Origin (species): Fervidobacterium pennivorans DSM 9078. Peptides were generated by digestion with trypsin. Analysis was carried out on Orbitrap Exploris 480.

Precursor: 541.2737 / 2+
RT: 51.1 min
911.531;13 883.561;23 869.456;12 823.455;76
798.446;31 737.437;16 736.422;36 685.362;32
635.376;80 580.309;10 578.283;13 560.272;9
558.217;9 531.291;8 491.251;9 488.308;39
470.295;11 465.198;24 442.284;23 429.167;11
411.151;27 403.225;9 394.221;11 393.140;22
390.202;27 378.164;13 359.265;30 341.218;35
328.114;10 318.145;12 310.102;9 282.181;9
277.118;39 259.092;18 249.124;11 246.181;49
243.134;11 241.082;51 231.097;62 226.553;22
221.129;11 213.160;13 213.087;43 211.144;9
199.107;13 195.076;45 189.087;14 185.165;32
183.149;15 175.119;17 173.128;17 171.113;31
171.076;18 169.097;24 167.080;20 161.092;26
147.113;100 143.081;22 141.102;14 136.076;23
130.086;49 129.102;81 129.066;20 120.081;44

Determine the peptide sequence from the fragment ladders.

The uncharged mass of the precursor at m/z 541.2737 (2+) is 1080.533 Da.

y ladder from the C-terminus, baseline water + proton = 19.018:
y1 147.113: +128.095 = K
y2 246.181: +99.068 = V
y3 359.265: +113.084 = L/I
y4 488.308: +129.043 = E
y5 635.376: +147.068 = F
y6 736.422: +101.046 = T
y7 823.455: +87.033 = S
Final y -> MH+: 258.09 = maybe E + E

Sequence with mass gaps: {258.09}STFELVK. L stands for leucine or isoleucine, which have the same mass.

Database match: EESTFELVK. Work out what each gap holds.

Gap 258.09 -> EE (258.085)
The whole peptide comes to 1080.534 Da, against 1080.533 measured.

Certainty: confident
Explained peaks:
| m/z | ion |
|---|---|
| 120.081 | imm(F) |
| 129.102 | y1-H2O |
| 130.086 | y1-NH3 |
| 147.113 | y1 |
| 161.092 | internal ST-CO |
| 171.076 | internal ST-H2O |
| 185.165 | internal LV-CO |
| 189.087 | internal ST |
| 213.160 | internal LV |
| 221.129 | internal TF-CO |
| 231.097 | a2 |
| 241.082 | b2-H2O |
| 243.134 | internal EL |
| 246.181 | y2 |
| 249.124 | internal TF |
| 259.092 | b2 |
| 277.118 | internal FE |
| 328.114 | b3-H2O |
| 359.265 | y3 |
| 378.164 | internal TFE |
| 390.202 | internal FEL |
| 403.225 | y7-H2O 2+ |
| 465.198 | internal ESTF |
| 470.295 | y4-H2O |
| 488.308 | y4 |
| 491.251 | internal TFEL |
| 635.376 | y5 |
| 736.422 | y6 |
| 823.455 | y7 |